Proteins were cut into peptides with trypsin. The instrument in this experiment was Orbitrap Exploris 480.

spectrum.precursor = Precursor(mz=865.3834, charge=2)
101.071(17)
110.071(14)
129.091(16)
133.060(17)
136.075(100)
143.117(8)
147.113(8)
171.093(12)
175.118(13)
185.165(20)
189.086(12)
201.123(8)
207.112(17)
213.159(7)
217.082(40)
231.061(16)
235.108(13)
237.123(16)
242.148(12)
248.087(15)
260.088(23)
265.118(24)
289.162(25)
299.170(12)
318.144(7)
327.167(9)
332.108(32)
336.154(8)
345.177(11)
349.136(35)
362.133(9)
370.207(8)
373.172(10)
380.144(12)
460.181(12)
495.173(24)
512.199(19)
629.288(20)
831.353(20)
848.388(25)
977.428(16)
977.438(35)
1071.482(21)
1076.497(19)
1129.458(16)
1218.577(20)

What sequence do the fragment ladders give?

The precursor at m/z 865.3834 with charge 2+ has a neutral mass of 1728.752 Da.

y ions, from the C-terminus, starting at water plus a proton (19.018):
y1 133.060: +114.042 = N
y2 248.087: +115.027 = D
y3 349.136: +101.049 = T
y4 512.199: +163.063 = Y
Between the last y ion and the whole peptide (MH+): 1217.56 = a gap (residues unknown)

Start at 1.007 (a proton) and follow the b series from the N-terminus:
b? 260.088: +259.081 = maybe M + Q; order not shown
b? 373.172: +113.084 = L/I
b? 629.288: +256.116 = a gap consistent with Q + Q
b? 977.428: +348.140 = a gap (residues unknown)
b? 1076.497: +99.069 = V
b? 1218.577: +142.080 = a gap consistent with A + A

Combined: [gap 259.081]L[gap 256.116][gap 348.140]V[gap 142.080]YTDN. These steps give only the mass of each gap. Leu and Ile weigh the same, so both are written L.

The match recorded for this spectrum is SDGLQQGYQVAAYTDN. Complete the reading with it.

259.081 Da is SDG, whose residues add up to 259.080.
256.116 Da is QQ, whose residues add up to 256.117.
348.140 Da is GYQ, whose residues add up to 348.143.
142.080 Da is AA, whose residues add up to 142.074.
Calculated mass 1728.759 Da; observed 1728.752 Da.

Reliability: 0.99
Ions assigned: 133.060: y1; 248.087: y2; 349.136: y3; 512.199: y4; 260.088: b3; 373.172: b4; 629.288: b6; 977.428: b9; 1076.497: b10; 1218.577: b12; 231.061: y2-NH3; 332.108: y3-NH3; 495.173: y4-NH3; 831.353: b8-H2O; 345.177: a4; 189.086: int TD-CO; 207.112: int AY-CO; 217.082: int TD; 235.108: int AY; 237.123: int YT-CO; 242.148: int LQ; 265.118: int YT; 299.170: int GLQ; 318.144: int AYT-H2O; 336.154: int AYT; 362.133: int YTD-H2O; 370.207: int LQQ; 380.144: int YTD; 101.071: immonium Q; 136.075: immonium Y